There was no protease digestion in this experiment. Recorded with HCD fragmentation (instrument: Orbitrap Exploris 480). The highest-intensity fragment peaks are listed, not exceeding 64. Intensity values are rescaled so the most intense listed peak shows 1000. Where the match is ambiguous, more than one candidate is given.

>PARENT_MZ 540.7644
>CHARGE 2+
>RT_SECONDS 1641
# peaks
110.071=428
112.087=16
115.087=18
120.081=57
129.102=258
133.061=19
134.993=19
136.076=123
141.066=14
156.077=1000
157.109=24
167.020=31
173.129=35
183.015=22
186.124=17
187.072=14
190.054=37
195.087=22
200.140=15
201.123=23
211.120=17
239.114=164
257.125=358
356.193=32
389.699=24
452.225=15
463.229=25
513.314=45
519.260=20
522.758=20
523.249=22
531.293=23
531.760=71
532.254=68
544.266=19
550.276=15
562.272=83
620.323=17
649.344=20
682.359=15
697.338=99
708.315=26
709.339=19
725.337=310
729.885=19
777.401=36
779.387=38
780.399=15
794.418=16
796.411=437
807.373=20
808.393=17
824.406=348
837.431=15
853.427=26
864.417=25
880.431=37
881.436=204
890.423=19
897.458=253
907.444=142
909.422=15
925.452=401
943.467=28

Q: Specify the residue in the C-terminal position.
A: Histidine (H).

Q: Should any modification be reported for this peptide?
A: No, none to report.

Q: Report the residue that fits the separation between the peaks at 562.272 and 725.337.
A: Gap of 163.065 observed, consistent with residue mass 163.063 for tyrosine (Y).

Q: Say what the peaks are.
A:
- 156.077: y1 +H
- 257.125: y2 +T
- 356.193: y3 +V
- 519.260: y4 +Y
- 562.272: b5
- 725.337: b6 +Y
- 824.406: b7 +V
- 925.452: b8 +T
- 463.229: b8²⁺
- 239.114: y2-H2O
- 544.266: b5-H2O
- 708.315: b6-NH3
- 807.373: b7-NH3
- 907.444: b8-H2O
- 697.338: a6
- 796.411: a7
- 897.458: a8
- 531.760: prec-H2O²⁺
- 532.254: prec-NH3²⁺
- 173.129: internal VT-CO
- 201.123: internal VT
- 110.071: Imm-H
- 112.087: Imm-R-NH3
- 120.081: Imm-F
- 136.076: Imm-Y

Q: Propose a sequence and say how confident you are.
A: RNFGSYVTH
Assignment confidence: 99%